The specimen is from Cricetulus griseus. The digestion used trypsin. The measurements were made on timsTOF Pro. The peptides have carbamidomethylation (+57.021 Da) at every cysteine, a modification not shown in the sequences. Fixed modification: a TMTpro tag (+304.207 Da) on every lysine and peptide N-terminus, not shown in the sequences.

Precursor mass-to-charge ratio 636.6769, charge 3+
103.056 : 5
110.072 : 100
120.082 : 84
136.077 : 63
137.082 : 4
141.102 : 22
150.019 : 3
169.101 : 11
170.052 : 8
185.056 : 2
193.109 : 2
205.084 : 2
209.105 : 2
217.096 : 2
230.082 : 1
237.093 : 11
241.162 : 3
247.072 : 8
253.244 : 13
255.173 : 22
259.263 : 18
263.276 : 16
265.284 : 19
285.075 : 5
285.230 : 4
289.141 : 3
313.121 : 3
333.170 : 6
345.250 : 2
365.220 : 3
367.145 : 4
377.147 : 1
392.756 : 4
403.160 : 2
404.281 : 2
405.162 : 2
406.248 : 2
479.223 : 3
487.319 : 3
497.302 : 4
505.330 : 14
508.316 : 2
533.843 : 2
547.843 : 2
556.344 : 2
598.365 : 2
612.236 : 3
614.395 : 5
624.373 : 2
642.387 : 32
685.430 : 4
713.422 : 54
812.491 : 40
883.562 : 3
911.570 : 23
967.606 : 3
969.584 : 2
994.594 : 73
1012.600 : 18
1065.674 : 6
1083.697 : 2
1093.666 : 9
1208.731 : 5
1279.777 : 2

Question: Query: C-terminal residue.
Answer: Residue: alanine (A).

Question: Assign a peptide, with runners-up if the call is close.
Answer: VTHAVVTVPAYFNDA
Probability correct: 99%

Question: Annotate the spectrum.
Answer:
110.072 → H immonium
120.082 → F immonium
136.077 → Y immonium
137.082 → Y immonium isotope
205.084 → y2+
209.105 → internal-HA
377.147 → internal-FND
404.281 → b1+
487.319 → b2-H2O+
505.330 → b2+
556.344 → b8++
612.236 → y5-NH3+
614.395 → a3+
624.373 → b3-H2O+
642.387 → b3+
685.430 → a4+
713.422 → b4+
812.491 → b5+
883.562 → a6+
911.570 → b6+
994.594 → b7-H2O+
1012.600 → b7+
1093.666 → b8-H2O+
1208.731 → b9+
1279.777 → b10+